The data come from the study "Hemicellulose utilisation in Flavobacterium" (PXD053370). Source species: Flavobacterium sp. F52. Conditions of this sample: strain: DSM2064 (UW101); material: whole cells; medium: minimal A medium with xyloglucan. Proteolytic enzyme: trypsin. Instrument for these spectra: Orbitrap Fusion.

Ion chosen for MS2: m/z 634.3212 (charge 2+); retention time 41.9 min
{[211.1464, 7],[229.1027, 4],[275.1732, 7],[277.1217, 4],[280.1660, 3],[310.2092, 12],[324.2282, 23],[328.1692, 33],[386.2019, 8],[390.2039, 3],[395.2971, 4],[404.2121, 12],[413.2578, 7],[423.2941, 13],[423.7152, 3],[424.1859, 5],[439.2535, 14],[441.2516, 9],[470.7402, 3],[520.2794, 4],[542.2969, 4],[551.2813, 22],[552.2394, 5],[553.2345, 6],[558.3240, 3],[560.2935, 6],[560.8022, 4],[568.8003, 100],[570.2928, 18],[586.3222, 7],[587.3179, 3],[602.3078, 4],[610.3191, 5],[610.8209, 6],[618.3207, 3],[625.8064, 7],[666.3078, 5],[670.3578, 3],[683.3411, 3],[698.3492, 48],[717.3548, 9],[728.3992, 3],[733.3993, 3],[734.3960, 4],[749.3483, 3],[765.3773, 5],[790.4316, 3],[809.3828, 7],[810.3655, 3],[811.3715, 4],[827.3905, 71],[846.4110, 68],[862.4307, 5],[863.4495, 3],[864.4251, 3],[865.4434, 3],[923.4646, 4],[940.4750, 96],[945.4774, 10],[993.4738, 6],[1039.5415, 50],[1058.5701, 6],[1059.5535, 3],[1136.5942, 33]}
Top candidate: MPVLEFFEQK
Estimated confidence: 0.99
Modifications: none
Molecular formula: C60H90N12O16S
Calculated monoisotopic mass: 1266.6318 Da
Explained intensity: 81%
Cleavages seen: 8 of 9
Precursor neutral mass: 1266.628 Da
Marked peaks:
229.1027 b(2)
275.1732 y(2)
310.2092 internal PVL
328.1692 b(3)
386.2019 y(3)-H2O
390.2039 internal LEF
404.2121 y(3)
413.2578 a(4)
424.1859 internal EFF
439.2535 internal PVLE
441.2516 b(4)
470.7402 y(7)++
520.2794 y(8)++
542.2969 a(5)
551.2813 y(4)
552.2394 internal FFEQ
560.2935 y(9)-NH3++
568.8003 y(9)++
570.2928 b(5)
586.3222 internal PVLEF
625.8064 p-NH3++
698.3492 y(5)
717.3548 b(6)
809.3828 y(6)-H2O
810.3655 y(6)-NH3
827.3905 y(6)
846.4110 b(7)-H2O
864.4251 b(7)
940.4750 y(7)
993.4738 b(8)
1039.5415 y(8)
1136.5942 y(9)